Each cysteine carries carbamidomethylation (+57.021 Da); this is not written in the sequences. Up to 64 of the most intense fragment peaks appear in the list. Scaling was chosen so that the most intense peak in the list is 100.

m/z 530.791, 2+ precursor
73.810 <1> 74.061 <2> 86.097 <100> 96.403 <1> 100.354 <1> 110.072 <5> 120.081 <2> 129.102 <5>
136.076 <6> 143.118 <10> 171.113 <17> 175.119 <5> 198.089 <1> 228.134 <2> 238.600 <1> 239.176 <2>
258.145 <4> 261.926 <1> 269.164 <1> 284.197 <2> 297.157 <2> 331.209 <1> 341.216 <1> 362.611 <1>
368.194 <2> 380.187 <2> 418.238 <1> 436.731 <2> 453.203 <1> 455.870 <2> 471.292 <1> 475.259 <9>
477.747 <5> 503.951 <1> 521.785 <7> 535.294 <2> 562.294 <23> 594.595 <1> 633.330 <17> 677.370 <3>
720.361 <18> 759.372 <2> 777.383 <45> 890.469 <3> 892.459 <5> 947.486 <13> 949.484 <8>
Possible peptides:
- LGLGSASGSVGR, 99%
Chemical formula: C43H77N15O16
Monoisotopic mass: 1059.5673 Da
From protein: Multiple myeloma tumor-associated protein 2 (MMTAG2, Q9BU76)
Measured neutral mass: 1059.567 Da
Residues whose order the peaks leave open: V10-G11
What each peak is:
y1+	175.119
y3+	331.209
y4+	418.238
y5+	475.259
y6+	562.294
y7+	633.330
y8+	720.361
y9+	777.383
y10+	890.469
y11+	947.486
b2+	171.113
b3+	284.197
b4+	341.216
y9-H2O+	759.372
y9-H2O++	380.187
y10-H2O++	436.731
a2+	143.118
p-H2O++	521.785
internal GLG	228.134
internal LGS	258.145
immonium L/I	86.097

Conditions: Organism(s): Homo sapiens. Experimental condition: run type: fraction series; strain: Hep3B; material: cells; health: hepatocellular carcinoma; method: Q Exactive, data-dependent LC-MS/MS; fraction: fraction 7. Fragmentation mode: HCD.